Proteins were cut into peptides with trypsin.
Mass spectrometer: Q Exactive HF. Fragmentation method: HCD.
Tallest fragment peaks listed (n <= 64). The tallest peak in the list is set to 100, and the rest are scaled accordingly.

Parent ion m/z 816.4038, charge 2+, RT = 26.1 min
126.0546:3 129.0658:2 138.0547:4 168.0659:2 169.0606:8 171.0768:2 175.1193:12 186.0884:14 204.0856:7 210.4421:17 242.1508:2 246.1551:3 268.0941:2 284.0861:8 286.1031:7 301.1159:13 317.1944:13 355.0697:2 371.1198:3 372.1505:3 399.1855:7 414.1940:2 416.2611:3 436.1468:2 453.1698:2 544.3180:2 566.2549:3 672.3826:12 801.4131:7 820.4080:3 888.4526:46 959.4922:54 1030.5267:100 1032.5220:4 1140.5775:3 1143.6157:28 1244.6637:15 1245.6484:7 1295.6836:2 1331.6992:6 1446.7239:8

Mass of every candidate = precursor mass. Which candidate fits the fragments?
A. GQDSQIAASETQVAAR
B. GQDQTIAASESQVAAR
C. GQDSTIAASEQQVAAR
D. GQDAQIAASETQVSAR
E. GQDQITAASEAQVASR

C, which is GQDSTIAASEQQVAAR.

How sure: secure
Assigned peaks: 1030.5267 (y10); 959.4922 (y9); 888.4526 (y8); 1143.6157 (y11); 1244.6637 (y12); 186.0884 (b2); 301.1159 (b3); 317.1944 (y3); 672.3826 (y6); 175.1193 (y1); 169.0606 (b2-NH3); 1446.7239 (y14); 284.0861 (b3-NH3); 801.4131 (y7); 1331.6992 (y13); 371.1198 (b4-NH3); 246.1551 (y2); 416.2611 (y4); 544.3180 (y5); 242.1508 (int VAA)